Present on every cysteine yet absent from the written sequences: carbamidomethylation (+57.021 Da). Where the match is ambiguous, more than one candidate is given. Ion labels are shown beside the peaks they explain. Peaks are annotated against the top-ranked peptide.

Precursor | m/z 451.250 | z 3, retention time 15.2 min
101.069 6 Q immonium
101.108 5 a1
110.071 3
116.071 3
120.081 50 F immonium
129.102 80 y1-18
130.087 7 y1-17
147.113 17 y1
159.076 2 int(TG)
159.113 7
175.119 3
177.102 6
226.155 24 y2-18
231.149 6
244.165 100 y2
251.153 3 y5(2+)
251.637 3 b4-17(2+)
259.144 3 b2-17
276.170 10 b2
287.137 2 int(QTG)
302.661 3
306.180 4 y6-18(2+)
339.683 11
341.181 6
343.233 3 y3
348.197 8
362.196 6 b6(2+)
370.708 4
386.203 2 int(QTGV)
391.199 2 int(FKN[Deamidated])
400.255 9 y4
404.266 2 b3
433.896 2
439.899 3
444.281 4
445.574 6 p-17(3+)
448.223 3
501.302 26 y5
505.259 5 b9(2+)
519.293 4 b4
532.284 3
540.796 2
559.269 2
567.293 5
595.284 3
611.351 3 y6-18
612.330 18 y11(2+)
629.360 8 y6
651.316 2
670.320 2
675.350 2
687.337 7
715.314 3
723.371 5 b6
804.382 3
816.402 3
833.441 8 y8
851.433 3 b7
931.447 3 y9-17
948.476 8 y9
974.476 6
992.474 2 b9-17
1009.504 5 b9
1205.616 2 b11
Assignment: KFKN[Deamidated]GFQTGVPK
Chance of being right: 99%
Mods: deamidation on N4
Elemental formula: C63H98N16O17
Calculated monoisotopic mass: 1350.7296 Da
Cleavages seen: 10 of 11
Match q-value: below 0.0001
Measured neutral mass: 1350.728 Da
Residues the ladder does not order: G5-F6

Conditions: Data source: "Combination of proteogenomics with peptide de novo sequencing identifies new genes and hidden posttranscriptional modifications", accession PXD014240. organism=Sordaria macrospora. The sample: strain: R19027 (wild type); genotype: wild type; genome: PRJNA391581; material: mycelium; time: 7 days; medium: BMM liquid medium; method: trypsin digestion, pH 8. Peptides were generated by digestion with trypsin.